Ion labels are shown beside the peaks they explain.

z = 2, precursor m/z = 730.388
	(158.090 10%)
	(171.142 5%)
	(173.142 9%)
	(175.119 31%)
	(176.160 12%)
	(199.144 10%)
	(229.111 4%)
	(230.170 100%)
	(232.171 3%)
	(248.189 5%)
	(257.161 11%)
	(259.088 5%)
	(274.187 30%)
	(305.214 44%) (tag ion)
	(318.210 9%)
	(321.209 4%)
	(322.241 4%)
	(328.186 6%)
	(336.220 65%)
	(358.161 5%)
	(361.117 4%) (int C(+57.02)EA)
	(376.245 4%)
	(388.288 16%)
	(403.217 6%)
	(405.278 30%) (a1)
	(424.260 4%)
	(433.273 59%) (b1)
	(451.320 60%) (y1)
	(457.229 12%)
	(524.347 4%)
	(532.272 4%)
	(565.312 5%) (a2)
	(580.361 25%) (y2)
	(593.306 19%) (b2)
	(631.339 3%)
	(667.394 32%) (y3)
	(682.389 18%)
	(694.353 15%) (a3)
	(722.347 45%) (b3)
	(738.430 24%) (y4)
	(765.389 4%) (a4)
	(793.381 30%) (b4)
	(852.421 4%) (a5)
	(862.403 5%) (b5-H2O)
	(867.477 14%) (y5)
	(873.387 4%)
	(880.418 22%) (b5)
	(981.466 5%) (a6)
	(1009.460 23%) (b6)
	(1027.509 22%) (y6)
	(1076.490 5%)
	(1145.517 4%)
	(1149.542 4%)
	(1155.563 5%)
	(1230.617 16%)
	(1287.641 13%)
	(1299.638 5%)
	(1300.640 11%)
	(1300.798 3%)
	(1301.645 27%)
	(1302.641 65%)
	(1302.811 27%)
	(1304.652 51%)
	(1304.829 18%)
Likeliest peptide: (+304.21)-QC(+57.02)EASEK(+304.21) (99%)
Elemental formula: C48[13C]14H104N12[15N]4O21S; Monoisotopic mass: 1458.7634 Da; Intensity explained: 43%; Bond coverage: 6 of 6; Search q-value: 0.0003; Residues whose order the peaks leave open: none

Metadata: The sample was taken from Homo sapiens. The sample: strain: HepaRG. Protease for the digest: trypsin.